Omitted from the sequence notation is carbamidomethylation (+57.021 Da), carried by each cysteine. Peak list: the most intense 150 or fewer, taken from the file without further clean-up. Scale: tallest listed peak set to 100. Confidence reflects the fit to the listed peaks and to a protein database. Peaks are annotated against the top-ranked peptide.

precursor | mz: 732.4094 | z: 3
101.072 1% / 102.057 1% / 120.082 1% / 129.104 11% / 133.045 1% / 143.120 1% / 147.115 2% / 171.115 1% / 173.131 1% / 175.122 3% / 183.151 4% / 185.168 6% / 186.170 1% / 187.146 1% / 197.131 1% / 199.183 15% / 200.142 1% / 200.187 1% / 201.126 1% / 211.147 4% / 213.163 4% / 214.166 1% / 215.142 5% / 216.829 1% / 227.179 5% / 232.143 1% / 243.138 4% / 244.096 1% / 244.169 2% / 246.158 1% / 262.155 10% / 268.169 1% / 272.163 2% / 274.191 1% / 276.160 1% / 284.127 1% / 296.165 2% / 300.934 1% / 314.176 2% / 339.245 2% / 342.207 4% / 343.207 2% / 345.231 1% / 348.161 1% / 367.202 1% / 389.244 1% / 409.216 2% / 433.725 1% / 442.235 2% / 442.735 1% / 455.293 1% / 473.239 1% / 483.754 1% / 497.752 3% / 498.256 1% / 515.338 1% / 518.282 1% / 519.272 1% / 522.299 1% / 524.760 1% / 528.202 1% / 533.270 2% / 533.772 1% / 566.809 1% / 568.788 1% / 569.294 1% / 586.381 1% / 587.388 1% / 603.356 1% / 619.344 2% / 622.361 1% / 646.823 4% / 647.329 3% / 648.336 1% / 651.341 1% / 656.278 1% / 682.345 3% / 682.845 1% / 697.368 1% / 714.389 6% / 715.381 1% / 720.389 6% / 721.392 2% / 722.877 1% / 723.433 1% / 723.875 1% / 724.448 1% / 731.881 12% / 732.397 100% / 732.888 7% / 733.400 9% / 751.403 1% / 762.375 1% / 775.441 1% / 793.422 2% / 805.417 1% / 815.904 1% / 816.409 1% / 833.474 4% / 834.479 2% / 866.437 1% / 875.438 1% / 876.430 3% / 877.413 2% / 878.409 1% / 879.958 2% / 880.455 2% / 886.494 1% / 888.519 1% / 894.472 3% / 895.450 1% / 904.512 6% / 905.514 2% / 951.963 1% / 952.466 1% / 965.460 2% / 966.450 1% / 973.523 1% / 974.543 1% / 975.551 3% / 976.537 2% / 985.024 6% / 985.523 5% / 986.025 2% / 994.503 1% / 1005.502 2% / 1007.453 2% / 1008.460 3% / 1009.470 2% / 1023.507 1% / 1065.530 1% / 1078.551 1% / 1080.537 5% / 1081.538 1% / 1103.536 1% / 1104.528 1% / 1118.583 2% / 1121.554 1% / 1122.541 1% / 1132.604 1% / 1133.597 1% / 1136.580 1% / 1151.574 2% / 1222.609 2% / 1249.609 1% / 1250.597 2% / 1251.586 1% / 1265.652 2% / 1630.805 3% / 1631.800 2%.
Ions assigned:
ion	m/z
imm Q	101.072
imm E	102.057
y1-H2O	129.104
y1	147.115
a2	199.183
a2 isotope	200.187
b2	227.179
y2	276.160
PAD internal	284.127
PIK internal	339.245
y3	389.244
PADED internal	528.202
y5	619.344
PIKPAD internal	622.361
y6	720.389
y6 isotope	721.392
y15++	815.904
y15++ isotope	816.409
y7	833.474
y7 isotope	834.479
y16++	879.958
y16++ isotope	880.455
y8-H2O	886.494
y8	904.512
y8 isotope	905.514
y9	975.551
y18++	985.024
y18++ isotope	985.523
y18++ 2nd isotope	986.025
y15	1630.805
y15 isotope	1631.800
Candidate: LIPIKPADEDQAALTTEIEK
Est. probability: 90%
PTMs: none
Chemical formula: C97H163N23O34
Bond coverage: 11 of 19
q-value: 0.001
From protein: Proline--tRNA ligase (proS, A0A1D2LKE3)
Position in protein: 475-494
Protein's organism: Brochothrix thermosphacta
Observed mass: 2194.206 Da
Specificity: one end was not made by the enzyme
Residues the ladder does not order: P3-I4, P6-Q11, T16-E17

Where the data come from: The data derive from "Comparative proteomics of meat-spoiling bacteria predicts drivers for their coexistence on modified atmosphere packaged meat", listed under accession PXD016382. Sample details: material: bacterial cells; medium: meat simulation medium; time: exponential growth phase. enzyme=trypsin. Acquisition details: instrument Q Exactive HF-X, fragmentation HCD.